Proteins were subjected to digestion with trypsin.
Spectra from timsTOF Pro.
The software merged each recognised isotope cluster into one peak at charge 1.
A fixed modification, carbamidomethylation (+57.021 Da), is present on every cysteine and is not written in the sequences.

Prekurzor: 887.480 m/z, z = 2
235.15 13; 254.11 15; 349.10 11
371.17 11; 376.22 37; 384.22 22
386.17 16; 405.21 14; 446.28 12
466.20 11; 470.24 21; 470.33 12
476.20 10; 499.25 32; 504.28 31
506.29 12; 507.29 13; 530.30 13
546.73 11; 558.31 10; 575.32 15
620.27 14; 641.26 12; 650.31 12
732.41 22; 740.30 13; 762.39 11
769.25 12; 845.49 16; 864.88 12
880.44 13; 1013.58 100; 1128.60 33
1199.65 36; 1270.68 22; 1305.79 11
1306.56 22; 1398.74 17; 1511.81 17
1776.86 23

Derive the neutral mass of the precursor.
1772.945 Da, calculated as (m/z − 1.00728) × 2.

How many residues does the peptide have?
16 residues in total.

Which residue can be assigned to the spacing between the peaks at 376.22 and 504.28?
The step is 128.06; glutamine (Q) has residue mass 128.06 and matches it.

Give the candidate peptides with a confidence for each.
{"YVLQAADPAISQAWIK": "99%"}

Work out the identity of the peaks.
y3 446.28
y6 732.41
y7 845.49
y9 1013.58
y9++ 507.29
y10 1128.60
y11 1199.65
y12 1270.68
y13 1398.74
y14 1511.81
b3 376.22
b4 504.28
b5 575.32
a2 235.15
internal-LQAA 384.22
internal-QAAD 386.17

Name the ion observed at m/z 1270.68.
For m/z 1270.68, the assignment is y12: the last 12 residues (AADPAISQAWIK), charge 1+.

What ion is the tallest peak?
The peak at m/z 1013.58 is y9: the last 9 residues (PAISQAWIK), charge 1+.